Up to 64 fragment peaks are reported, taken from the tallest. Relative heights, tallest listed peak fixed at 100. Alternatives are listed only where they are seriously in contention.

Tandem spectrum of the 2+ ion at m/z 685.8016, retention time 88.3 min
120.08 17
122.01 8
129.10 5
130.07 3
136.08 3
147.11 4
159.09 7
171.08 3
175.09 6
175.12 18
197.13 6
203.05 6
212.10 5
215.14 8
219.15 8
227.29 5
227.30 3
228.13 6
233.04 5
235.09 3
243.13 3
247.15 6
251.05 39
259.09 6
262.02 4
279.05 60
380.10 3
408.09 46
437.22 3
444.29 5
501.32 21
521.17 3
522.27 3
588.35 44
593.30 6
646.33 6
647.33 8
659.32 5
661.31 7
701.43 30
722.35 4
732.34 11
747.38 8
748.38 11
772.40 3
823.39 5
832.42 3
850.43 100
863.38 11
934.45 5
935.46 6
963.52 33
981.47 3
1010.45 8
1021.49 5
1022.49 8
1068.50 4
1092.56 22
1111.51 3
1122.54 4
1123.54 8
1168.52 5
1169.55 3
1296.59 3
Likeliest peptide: C(+45.99)EEIC(+45.99)LSGGLVR
Certainty: 0.99
Molecular formula: C54H95N15O18S4; Calculated mass: 1369.5862 Da; Mass error: +1.8 ppm; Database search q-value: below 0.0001
Peak annotations: 850.43 is y8, 279.05 is b2, 408.09 is b3, 588.35 is y6, 251.05 is a2, 963.52 is y9, 701.43 is y7, 1092.56 is y10, 501.32 is y5, 175.12 is y1, 215.14 is internal-EI-CO, 122.01 is a1, 228.13 is internal-GGL, 259.09 is internal-EE, 444.29 is y4, 380.10 is a3, 243.13 is internal-EI, 521.17 is b4, 832.42 is y8-H2O

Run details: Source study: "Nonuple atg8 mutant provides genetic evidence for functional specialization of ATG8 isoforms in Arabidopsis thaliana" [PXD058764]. The analysed material came from Arabidopsis thaliana. Sample conditions: strain: Col-0; material: seedlings, 7-day-old; extract: streptavidin pull-down of biotinylated proteins, on-bead trypsin digest. Protease for the digest: trypsin. Instrument: Orbitrap Exploris 480; fragmentation: HCD.